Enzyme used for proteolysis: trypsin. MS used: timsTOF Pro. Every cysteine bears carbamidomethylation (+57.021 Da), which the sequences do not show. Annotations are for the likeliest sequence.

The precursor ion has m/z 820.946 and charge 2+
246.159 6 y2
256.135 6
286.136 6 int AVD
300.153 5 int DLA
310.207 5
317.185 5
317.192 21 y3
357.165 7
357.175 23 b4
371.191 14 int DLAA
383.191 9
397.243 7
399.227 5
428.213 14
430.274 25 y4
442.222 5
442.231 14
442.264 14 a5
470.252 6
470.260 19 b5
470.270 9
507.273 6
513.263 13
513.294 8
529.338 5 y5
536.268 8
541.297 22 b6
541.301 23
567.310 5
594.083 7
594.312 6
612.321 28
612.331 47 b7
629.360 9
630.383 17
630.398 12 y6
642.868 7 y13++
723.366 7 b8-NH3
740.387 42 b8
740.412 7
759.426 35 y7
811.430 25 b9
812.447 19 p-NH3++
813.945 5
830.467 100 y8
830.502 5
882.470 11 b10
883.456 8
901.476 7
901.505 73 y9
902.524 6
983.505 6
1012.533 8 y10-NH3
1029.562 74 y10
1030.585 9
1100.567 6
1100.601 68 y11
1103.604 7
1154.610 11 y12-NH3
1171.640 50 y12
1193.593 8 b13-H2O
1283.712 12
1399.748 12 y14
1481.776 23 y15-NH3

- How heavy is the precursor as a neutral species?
  Applying (m/z − 1.00728) × 2 yields 1639.877 Da.

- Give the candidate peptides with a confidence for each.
  AAVDLAAQAAETVLAAR
Probability correct: 0.99

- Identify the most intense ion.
  mz=830.467; ion=y8; description=the last 8 residues (AETVLAAR), charge 1+

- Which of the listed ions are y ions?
  y2, y3, y4, y5, y6, y7, y8, y9, y10, y11, y12, y13 and y14.

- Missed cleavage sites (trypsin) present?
  There are none.

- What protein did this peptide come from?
  ATP synthase subunit b (atpF, Q9AB66), residues 131 to 147.